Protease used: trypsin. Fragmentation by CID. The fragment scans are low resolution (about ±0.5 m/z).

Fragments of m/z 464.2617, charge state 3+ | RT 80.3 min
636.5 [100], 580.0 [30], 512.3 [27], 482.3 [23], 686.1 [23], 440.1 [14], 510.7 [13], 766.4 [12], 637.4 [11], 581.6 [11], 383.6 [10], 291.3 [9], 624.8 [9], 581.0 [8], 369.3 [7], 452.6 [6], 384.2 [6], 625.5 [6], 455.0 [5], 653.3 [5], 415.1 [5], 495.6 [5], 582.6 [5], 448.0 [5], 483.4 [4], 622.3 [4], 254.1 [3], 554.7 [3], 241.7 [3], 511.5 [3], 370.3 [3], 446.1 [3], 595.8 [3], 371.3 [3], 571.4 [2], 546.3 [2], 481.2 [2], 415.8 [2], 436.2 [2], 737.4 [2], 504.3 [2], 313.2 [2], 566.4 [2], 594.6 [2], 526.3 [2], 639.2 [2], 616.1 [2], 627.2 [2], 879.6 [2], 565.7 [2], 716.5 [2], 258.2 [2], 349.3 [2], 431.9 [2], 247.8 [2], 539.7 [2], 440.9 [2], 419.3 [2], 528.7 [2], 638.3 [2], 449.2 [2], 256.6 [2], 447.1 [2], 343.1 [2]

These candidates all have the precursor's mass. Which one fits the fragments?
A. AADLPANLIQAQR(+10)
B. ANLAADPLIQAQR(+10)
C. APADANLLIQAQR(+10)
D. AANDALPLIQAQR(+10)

A = AADLPANLIQAQR(+10). Matched ions (b and y): 14 for A, 12 for B, 10 for C and 11 for D.

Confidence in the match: 99%
Ions assigned: y2 313.2, y3 384.2, y4 512.3, y9++ 510.7, y11++ 624.8, b7 653.3, b8 766.4, b8++ 383.6, b9++ 440.1, b10++ 504.3